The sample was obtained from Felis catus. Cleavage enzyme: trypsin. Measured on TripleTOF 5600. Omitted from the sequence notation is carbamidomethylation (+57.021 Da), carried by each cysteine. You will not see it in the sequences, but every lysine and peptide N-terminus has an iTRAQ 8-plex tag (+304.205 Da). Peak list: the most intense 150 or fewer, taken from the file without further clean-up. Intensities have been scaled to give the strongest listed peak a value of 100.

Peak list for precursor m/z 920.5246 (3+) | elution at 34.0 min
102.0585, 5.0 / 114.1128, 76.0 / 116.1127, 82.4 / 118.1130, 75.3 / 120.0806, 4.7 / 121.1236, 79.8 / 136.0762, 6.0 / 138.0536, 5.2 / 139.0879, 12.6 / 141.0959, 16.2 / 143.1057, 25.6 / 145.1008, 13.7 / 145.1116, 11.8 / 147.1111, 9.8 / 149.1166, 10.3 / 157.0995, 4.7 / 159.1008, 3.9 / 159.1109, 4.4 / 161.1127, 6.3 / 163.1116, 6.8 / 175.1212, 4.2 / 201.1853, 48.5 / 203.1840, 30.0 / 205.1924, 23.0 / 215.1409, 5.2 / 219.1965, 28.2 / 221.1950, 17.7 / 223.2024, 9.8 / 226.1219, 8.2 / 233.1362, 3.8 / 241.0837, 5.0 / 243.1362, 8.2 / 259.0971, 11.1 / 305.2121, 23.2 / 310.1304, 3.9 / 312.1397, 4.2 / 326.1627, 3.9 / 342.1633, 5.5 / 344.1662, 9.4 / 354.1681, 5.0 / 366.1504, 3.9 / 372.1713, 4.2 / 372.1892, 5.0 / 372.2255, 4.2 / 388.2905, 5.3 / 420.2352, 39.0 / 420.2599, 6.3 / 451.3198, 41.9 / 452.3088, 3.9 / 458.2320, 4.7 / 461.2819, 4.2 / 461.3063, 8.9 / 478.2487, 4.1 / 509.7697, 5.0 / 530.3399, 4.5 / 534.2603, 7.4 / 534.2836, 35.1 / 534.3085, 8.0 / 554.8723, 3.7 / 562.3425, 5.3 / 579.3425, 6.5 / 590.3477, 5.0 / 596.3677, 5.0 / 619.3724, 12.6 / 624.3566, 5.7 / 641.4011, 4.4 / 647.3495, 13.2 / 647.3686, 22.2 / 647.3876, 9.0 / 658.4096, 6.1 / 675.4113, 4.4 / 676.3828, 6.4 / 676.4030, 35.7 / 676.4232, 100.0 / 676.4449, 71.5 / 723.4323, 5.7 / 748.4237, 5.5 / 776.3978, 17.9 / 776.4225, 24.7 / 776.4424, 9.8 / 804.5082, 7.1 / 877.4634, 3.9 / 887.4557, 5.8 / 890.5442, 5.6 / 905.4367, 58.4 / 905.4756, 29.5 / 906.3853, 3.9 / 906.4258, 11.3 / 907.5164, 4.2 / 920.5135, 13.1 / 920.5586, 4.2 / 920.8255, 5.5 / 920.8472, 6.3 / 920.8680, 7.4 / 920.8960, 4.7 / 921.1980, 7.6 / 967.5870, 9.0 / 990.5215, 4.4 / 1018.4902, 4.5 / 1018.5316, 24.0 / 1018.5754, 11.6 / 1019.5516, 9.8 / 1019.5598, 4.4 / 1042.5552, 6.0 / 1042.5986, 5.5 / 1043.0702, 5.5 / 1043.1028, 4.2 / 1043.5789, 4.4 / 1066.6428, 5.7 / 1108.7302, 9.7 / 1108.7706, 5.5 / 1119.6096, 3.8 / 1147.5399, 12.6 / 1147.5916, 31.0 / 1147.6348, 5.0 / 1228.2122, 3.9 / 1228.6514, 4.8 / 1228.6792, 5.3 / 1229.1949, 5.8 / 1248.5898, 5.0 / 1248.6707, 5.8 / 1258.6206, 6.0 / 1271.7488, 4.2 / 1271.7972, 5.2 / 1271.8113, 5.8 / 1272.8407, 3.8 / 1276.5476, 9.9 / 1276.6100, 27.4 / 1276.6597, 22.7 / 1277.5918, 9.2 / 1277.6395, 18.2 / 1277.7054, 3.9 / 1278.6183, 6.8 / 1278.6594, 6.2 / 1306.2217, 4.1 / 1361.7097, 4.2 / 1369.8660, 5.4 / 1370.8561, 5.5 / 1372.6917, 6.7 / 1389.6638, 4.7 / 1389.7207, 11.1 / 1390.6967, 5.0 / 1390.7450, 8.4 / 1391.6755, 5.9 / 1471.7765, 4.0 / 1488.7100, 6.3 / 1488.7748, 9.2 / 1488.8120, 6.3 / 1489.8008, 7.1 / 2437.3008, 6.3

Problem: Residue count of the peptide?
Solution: 15 residues in total.

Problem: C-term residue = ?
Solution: K (lysine).

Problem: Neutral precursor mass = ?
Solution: Mass (neutral) 2758.552 Da, computed as (m/z − 1.00728) × 3.

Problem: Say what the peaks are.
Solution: 114.1128 (tag reporter), 116.1127 (tag reporter), 118.1130 (tag reporter), 136.0762 (immonium Y), 305.2121 (cleaved tag), 420.2352 (b(1)), 451.3198 (y(1)), 534.2836 (b(2)), 554.8723 (y(4)^2), 562.3425 (y(2)-17), 619.3724 (a(3)), 647.3686 (b(3)), 676.4232 (y(3)), 776.3978 (b(4)), 887.4557 (b(5)-18), 905.4367 (b(5)), 1018.5316 (b(6)), 1042.5552 (b(12)^2), 1108.7302 (y(4)), 1147.5916 (b(7)), 1258.6206 (b(8)-18), 1271.7972 (y(5)), 1276.6100 (b(8)), 1361.7097 (a(9)), 1370.8561 (y(6)), 1372.6917 (b(9)-17), 1389.7207 (b(9)), 1488.7748 (b(10))

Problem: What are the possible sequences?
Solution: DNLEELEEIVYKPQK 99%

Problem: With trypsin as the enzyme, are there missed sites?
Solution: No missed cleavages.